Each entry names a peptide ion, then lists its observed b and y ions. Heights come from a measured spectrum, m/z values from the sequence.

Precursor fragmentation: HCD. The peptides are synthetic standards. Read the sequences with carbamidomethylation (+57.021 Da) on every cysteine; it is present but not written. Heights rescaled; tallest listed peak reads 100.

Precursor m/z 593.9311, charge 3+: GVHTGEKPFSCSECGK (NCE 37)
<peaks>
- 147.113 : 38 = y1+
- 204.134 : 44 = y2+
- 294.156 : 52 = b3+
- 364.165 : 59 = y3+
- 395.204 : 19 = b4+
- 493.208 : 14 = y4+
- 536.215 : 53 = y9++
- 580.240 : 32 = y5+
- 581.268 : 16 = b6+
- 600.777 : 15 = b11++
- 709.363 : 9 = b7+
- 740.270 : 30 = y6+
- 743.819 : 29 = y13++
- 827.302 : 83 = y7+
- 974.371 : 50 = y8+
- 1071.423 : 100 = y9+
</peaks>

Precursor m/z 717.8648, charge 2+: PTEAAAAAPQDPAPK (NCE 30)
<peaks>
- 147.113 : 9 = y1+
- 199.108 : 33 = b2+
- 244.166 : 44 = y2+
- 315.203 : 3 = y3+
- 328.150 : 40 = b3+
- 399.187 : 45 = b4+
- 412.255 : 100 = y4+
- 470.225 : 38 = b5+
- 527.282 : 10 = y5+
- 541.262 : 30 = b6+
- 612.299 : 25 = b7+
- 655.341 : 6 = y6+
- 683.336 : 20 = b8+
- 752.394 : 89 = y7+
- 780.389 : 4 = b9+
- 823.431 : 48 = y8+
- 894.468 : 58 = y9+
- 965.505 : 55 = y10+
- 1023.474 : 7 = b11+
- 1036.542 : 37 = y11+
- 1107.579 : 19 = y12+
- 1120.527 : 4 = b12+
- 1236.622 : 16 = y13+
- 1337.670 : 6 = y14+
</peaks>

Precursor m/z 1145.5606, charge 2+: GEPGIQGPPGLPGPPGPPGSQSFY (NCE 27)
<peaks>
- 454.230 : 8 = b5+
- 582.288 : 13 = b6+
- 639.310 : 12 = b7+
- 736.362 : 5 = b8+
- 882.399 : 21 = y8+
- 890.437 : 5 = b10+
- 939.421 : 6 = y9+
- 1003.521 : 65 = b11+
- 1036.473 : 10 = y10+
- 1133.526 : 35 = y11+
- 1157.595 : 11 = b13+
- 1190.548 : 9 = y12+
- 1287.600 : 100 = y13+
- 1408.722 : 12 = b16+
- 1651.812 : 14 = y17+
- 1708.833 : 15 = y18+
</peaks>

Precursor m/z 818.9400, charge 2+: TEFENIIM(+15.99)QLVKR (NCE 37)
<peaks>
- 175.119 : 39 = y1+
- 231.098 : 100 = b2+
- 303.214 : 20 = y2+
- 378.166 : 21 = b3+
- 395.734 : 2 = y6++
- 402.282 : 17 = y3+
- 452.276 : 3 = y7++
- 507.209 : 11 = b4+
- 508.818 : 1 = y8++
- 515.366 : 14 = y4+
- 565.839 : 4 = y9++
- 621.251 : 8 = b5+
- 630.361 : 2 = y10++
- 643.425 : 24 = y5+
- 703.895 : 3 = y11++
- 734.336 : 9 = b6+
- 768.416 : 1 = y12++
- 790.460 : 25 = y6+
- 847.420 : 1 = b7+
- 903.544 : 36 = y7+
- 1016.628 : 9 = y8+
- 1130.671 : 12 = y9+
- 1259.714 : 6 = y10+
- 1406.782 : 4 = y11+
</peaks>

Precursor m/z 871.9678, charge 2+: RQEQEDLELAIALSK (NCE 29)
<peaks>
- 147.113 : 19 = y1+
- 234.145 : 50 = y2+
- 347.229 : 25 = y3+
- 414.210 : 3 = b3+
- 418.266 : 41 = y4+
- 514.736 : 27 = b8++
- 531.350 : 10 = y5+
- 542.268 : 4 = b4+
- 571.278 : 49 = b9++
- 602.387 : 10 = y6+
- 606.796 : 100 = b10++
- 663.338 : 38 = b11++
- 671.311 : 8 = b5+
- 698.857 : 35 = b12++
- 715.471 : 4 = y7+
- 755.399 : 4 = b13++
- 786.338 : 23 = b6+
- 798.915 : 10 = b14++
- 899.422 : 3 = b7+
- 957.598 : 12 = y9+
- 1028.464 : 38 = b8+
- 1141.548 : 20 = b9+
- 1212.585 : 56 = b10+
- 1325.670 : 24 = b11+
- 1396.707 : 28 = b12+
- 1509.791 : 19 = b13+
- 1596.823 : 4 = b14+
</peaks>

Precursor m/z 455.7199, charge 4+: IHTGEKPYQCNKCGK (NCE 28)
<peaks>
- 147.113 : 3 = y1+
- 182.586 : 1 = y3++
- 204.134 : 4 = y2+
- 246.634 : 1 = y4++
- 251.150 : 48 = b2+
- 303.655 : 1 = y5++
- 333.682 : 2 = b6++
- 352.198 : 5 = b3+
- 364.165 : 9 = y3+
- 382.208 : 1 = b7++
- 383.670 : 2 = y6++
- 385.508 : 45 = y9+++
- 409.219 : 2 = b4+
- 428.206 : 18 = y10+++
- 447.700 : 5 = y7++
- 463.740 : 2 = b8++
- 471.220 : 1 = y11+++
- 490.227 : 13 = y12+++
- 492.260 : 5 = y4+
- 523.910 : 100 = y13+++
- 527.769 : 1 = b9++
- 529.231 : 14 = y8++
- 538.262 : 12 = b5+
- 558.589 : 6 = b14+++
- 569.596 : 54 = y14+++
- 577.758 : 80 = y9++
- 606.303 : 3 = y5+
- 607.785 : 1 = b10++
- 641.805 : 5 = y10++
- 666.357 : 4 = b6+
- 706.326 : 3 = y11++
- 734.837 : 8 = y12++
- 766.333 : 5 = y6+
- 785.361 : 4 = y13++
- 894.392 : 3 = y7+
- 1057.455 : 1 = y8+
- 1154.508 : 2 = y9+
</peaks>

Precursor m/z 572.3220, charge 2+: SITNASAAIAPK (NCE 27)
<peaks>
- 147.113 : 2 = y1+
- 201.123 : 52 = b2+
- 244.166 : 29 = y2+
- 302.171 : 17 = b3+
- 315.203 : 30 = y3+
- 364.719 : 1 = y8++
- 416.214 : 3 = b4+
- 421.740 : 2 = y9++
- 428.287 : 6 = y4+
- 472.264 : 28 = y10++
- 487.251 : 12 = b5+
- 499.324 : 10 = y5+
- 528.806 : 1 = y11++
- 570.361 : 21 = y6+
- 574.283 : 1 = b6+
- 645.320 : 1 = b7+
- 657.393 : 60 = y7+
- 716.357 : 6 = b8+
- 728.430 : 43 = y8+
- 829.441 : 2 = b9+
- 842.473 : 37 = y9+
- 900.479 : 1 = b10+
- 943.521 : 100 = y10+
</peaks>

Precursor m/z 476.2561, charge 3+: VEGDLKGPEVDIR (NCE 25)
<peaks>
- 175.119 : 1 = y1+
- 229.118 : 25 = b2+
- 286.140 : 2 = b3+
- 288.203 : 37 = y2+
- 364.701 : 1 = y6++
- 393.211 : 1 = y7++
- 401.167 : 1 = b4+
- 403.230 : 2 = y3+
- 457.259 : 7 = y8++
- 463.235 : 1 = b9++
- 502.298 : 3 = y4+
- 513.801 : 15 = y9++
- 570.283 : 1 = b11++
- 571.314 : 3 = y10++
- 599.825 : 100 = y11++
- 631.341 : 1 = y5+
- 664.346 : 59 = y12++
- 728.394 : 7 = y6+
- 785.415 : 26 = y7+
- 796.420 : 1 = b8+
- 913.510 : 3 = y8+
- 925.463 : 1 = b9+
</peaks>

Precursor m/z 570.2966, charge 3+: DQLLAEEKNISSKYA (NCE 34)
<peaks>
- 244.093 : 100 = b2+
- 253.118 : 24 = y2+
- 357.177 : 22 = b3+
- 381.213 : 7 = y3+
- 455.753 : 2 = y8++
- 468.245 : 6 = y4+
- 470.261 : 2 = b4+
- 520.275 : 5 = y9++
- 521.264 : 1 = b9++
- 541.298 : 1 = b5+
- 555.277 : 15 = y5+
- 584.796 : 6 = y10++
- 620.314 : 22 = y11++
- 621.322 : 3 = b11++
- 668.361 : 7 = y6+
- 670.341 : 1 = b6+
- 676.856 : 15 = y12++
- 733.398 : 10 = y13++
- 782.404 : 6 = y7+
- 910.499 : 3 = y8+
- 1039.542 : 2 = y9+
- 1041.521 : 2 = b9+
- 1168.584 : 2 = y10+
- 1239.622 : 3 = y11+
</peaks>

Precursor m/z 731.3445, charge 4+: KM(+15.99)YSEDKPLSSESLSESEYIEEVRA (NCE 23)
<peaks>
- 246.156 : 23 = y2+
- 345.224 : 18 = y3+
- 358.701 : 13 = y6++
- 440.232 : 15 = y7++
- 474.267 : 34 = y4+
- 504.753 : 4 = y8++
- 603.310 : 100 = y5+
- 638.959 : 8 = b17+++
- 706.324 : 8 = b12++
- 716.394 : 62 = y6+
- 736.328 : 7 = b19+++
- 749.840 : 15 = b13++
- 774.023 : 5 = b20+++
- 806.382 : 23 = b14++
- 849.898 : 14 = b15++
- 879.457 : 39 = y7+
- 914.419 : 36 = b16++
- 957.935 : 19 = b17++
- 1008.500 : 14 = y8+
- 1022.457 : 78 = b18++
- 1095.532 : 12 = y9+
- 1103.988 : 47 = b19++
- 1160.531 : 5 = b20++
</peaks>

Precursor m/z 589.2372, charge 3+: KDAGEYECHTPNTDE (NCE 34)
<peaks>
- 148.060 : 100 = y1+
- 244.129 : 11 = b2+
- 251.119 : 1 = b5++
- 263.087 : 39 = y2+
- 315.166 : 5 = b3+
- 364.135 : 4 = y3+
- 372.188 : 5 = b4+
- 397.172 : 1 = b7++
- 477.187 : 1 = b8++
- 501.230 : 27 = b5+
- 545.717 : 12 = b9++
- 575.231 : 3 = y5+
- 596.240 : 30 = b10++
- 644.767 : 5 = b11++
- 664.294 : 16 = b6+
- 701.788 : 29 = b12++
- 752.312 : 6 = b13++
- 793.336 : 6 = b7+
- 809.826 : 18 = b14++
- 953.367 : 6 = b8+
- 1090.426 : 6 = b9+
- 1191.474 : 16 = b10+
</peaks>

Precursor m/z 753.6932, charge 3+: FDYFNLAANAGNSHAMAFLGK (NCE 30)
<peaks>
- 147.113 : 17 = y1+
- 204.134 : 43 = y2+
- 263.103 : 34 = b2+
- 268.166 : 6 = y5++
- 317.218 : 25 = y3+
- 426.166 : 26 = b3+
- 464.287 : 13 = y4+
- 535.324 : 13 = y5+
- 566.782 : 10 = y11++
- 659.322 : 47 = y13++
- 694.841 : 100 = y14++
- 730.359 : 21 = y15++
- 786.901 : 7 = y16++
- 843.923 : 14 = y17++
- 874.460 : 16 = y8+
- 1132.557 : 12 = y11+
- 1317.637 : 17 = y13+
- 1388.674 : 16 = y14+
</peaks>

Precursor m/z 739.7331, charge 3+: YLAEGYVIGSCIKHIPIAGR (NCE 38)
<peaks>
- 175.119 : 37 = y1+
- 277.155 : 48 = b2+
- 303.178 : 18 = y3+
- 348.192 : 9 = b3+
- 416.262 : 19 = y4+
- 446.280 : 5 = y8++
- 513.314 : 100 = y5+
- 534.256 : 5 = b5+
- 626.398 : 25 = y6+
- 654.864 : 15 = y12++
- 711.406 : 13 = y13++
- 760.940 : 8 = y14++
- 763.457 : 32 = y7+
- 796.401 : 10 = b14++
- 842.472 : 7 = y15++
- 891.552 : 14 = y8+
- 971.022 : 6 = y18++
- 1251.699 : 7 = y11+
- 1308.720 : 27 = y12+
- 1421.805 : 13 = y13+
</peaks>

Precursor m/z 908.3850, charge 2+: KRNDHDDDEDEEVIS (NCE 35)
<peaks>
- 110.071 : 32 = immonium H
- 219.134 : 23 = y2+
- 285.203 : 13 = b2+
- 399.246 : 9 = b3+
- 441.197 : 23 = b7++
- 498.710 : 50 = b8++
- 514.273 : 100 = b4+
- 563.231 : 30 = b9++
- 620.745 : 87 = b10++
- 651.332 : 22 = b5+
- 685.266 : 33 = b11++
- 749.787 : 24 = b12++
- 766.359 : 33 = b6+
- 881.386 : 24 = b7+
</peaks>